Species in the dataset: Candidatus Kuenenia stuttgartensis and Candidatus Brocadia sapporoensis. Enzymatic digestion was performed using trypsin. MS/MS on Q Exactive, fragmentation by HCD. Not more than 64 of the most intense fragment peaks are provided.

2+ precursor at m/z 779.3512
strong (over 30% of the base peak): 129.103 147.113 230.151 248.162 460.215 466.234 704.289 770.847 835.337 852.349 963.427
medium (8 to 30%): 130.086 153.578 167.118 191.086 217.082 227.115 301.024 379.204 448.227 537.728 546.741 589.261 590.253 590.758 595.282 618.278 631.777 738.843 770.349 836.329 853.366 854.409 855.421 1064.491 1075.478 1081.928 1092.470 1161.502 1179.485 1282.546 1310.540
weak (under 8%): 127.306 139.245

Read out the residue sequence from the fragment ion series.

The neutral mass is 1556.688 Da for the 2+ precursor at m/z 779.3512.

y series, read from the C-terminus, starting from water plus a proton (19.018):
y1 147.113: +128.095 = K
y2 248.162: +101.049 = T
y3 379.204: +131.042 = M
y4 466.234: +87.030 = S
y5 595.282: +129.048 = E
y7 854.409: +259.127 = maybe K + M; order not shown
From the final y ion to the full peptide (MH+): 703.29 = a gap that this step does not resolve

b series read N-terminus first; origin at a proton (1.007):
b? 460.215: +459.208 = a gap that this step does not resolve
b? 589.261: +129.046 = E
b? 704.289: +115.028 = D
b? 835.337: +131.048 = M
b? 963.427: +128.090 = K
b? 1092.470: +129.043 = E
b? 1179.485: +87.015 = S
b? 1310.540: +131.055 = M
Step from the final b ion to the whole peptide (MH+ - H2O): 229.14 = maybe K + T; order not shown

Sequence with mass gaps: {459.208}EDMKESMTK.

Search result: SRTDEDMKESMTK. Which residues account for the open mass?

SRTD accounts for the 459.208 gap (calc. 459.208).
Peptide mass: 1556.681 Da (calculated).

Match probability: 99%
Annotation: {"b6": 704.289, "y2": 248.162, "y1-H2O": 129.103, "y4": 466.234, "b4": 460.215, "y1": 147.113, "b7": 835.337, "b8": 963.427, "y2-H2O": 230.151, "parent-NH3 2+": 770.847, "b2-NH3": 227.115, "y1-NH3": 130.086, "b9": 1092.470, "parent-H2O 2+": 770.349, "b9-H2O 2+": 537.728, "y3": 379.204, "b10 2+ iso1": 590.758, "b11": 1310.540, "b5": 589.261, "b10": 1179.485, "y5": 595.282, "b10 2+": 590.253, "b9 2+": 546.741, "b10-H2O": 1161.502, "a11": 1282.546, "int TD": 217.082, "y7": 854.409, "y4-H2O": 448.227}